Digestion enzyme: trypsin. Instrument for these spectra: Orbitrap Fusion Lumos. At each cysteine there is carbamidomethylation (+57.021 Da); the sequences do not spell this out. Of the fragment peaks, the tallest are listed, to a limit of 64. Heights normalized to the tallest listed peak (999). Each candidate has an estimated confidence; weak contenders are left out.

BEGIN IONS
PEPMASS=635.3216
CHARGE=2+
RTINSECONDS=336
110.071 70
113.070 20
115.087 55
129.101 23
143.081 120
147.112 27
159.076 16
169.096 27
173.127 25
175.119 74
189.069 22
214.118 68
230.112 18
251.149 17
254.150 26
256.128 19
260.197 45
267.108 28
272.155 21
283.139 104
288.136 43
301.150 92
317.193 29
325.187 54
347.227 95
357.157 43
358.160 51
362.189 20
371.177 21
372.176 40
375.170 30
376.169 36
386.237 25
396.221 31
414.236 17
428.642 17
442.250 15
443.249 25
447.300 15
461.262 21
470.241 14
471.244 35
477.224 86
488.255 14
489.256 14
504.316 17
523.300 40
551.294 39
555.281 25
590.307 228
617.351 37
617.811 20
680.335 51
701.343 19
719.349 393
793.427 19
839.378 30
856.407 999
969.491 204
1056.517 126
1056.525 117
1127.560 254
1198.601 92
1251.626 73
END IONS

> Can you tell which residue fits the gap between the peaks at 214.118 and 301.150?
Gap of 87.032 observed, consistent with residue mass 87.032 for serine (S).

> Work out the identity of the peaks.
y1 +R = 175.119, y3 +AA = 317.193, y4 +C = 477.224, y5 +L = 590.307, y6 +E = 719.349, y7 +H = 856.407, y8 +L = 969.491, y9 +S = 1056.525, y10 +A = 1127.560, y11 +A = 1198.601, b2 +AA = 143.081, b3 +A = 214.118, b4 +S = 301.150, b5 +L = 414.236, b6 +H = 551.294, b7 +E = 680.335, y6-H2O = 701.343, y7-NH3 = 839.378, y10-H2O 2+ = 555.281, b4-H2O = 283.139, b5-H2O = 396.221, a2 = 115.087, a5 = 386.237, a6 = 523.300, internal AS = 159.076, internal AAS = 230.112, internal LH = 251.149, internal HE = 267.108, imm. H = 110.071

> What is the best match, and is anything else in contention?
AAASLHELCAAR, probability 0.99